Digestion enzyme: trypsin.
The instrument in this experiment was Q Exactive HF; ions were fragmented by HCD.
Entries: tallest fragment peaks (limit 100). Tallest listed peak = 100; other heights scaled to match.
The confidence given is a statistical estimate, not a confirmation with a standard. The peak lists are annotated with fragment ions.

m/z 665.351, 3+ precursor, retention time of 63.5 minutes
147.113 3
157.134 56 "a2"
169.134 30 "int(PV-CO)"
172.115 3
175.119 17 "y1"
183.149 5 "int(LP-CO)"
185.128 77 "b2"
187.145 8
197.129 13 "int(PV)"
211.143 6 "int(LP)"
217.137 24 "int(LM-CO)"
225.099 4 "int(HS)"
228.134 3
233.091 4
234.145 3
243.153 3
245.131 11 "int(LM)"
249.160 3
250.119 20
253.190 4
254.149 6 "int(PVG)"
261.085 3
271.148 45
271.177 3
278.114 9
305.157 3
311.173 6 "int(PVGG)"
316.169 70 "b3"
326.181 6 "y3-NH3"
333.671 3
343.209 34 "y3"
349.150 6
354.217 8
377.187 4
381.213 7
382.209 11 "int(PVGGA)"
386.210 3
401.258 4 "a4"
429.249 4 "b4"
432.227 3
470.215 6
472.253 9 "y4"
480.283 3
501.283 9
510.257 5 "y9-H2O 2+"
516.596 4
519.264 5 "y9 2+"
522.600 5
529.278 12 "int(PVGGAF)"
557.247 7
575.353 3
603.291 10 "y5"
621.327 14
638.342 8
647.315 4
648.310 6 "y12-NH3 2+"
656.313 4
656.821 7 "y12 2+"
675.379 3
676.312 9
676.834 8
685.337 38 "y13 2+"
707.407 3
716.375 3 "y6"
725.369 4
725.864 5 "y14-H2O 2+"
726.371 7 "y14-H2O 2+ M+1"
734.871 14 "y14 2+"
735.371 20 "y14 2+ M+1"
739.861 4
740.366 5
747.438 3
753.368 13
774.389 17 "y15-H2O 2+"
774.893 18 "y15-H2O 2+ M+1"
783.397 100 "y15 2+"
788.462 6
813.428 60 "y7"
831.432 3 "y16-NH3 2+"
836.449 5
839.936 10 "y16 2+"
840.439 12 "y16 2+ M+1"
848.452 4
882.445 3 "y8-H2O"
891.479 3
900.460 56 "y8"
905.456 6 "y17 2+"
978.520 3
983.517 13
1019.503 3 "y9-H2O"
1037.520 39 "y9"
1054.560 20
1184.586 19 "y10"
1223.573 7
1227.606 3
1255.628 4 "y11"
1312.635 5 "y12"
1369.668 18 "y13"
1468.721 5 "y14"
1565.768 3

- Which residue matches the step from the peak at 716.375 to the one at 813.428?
  Measured gap 97.053 versus residue mass 97.053: a match to proline (P).

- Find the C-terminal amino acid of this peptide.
  Arginine [R].

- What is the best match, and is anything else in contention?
  ALMLPVGGAFHSPLMEPAR
Probability correct: 0.99

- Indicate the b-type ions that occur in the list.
  b2, b3 and b4.

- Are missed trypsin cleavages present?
  No site was missed.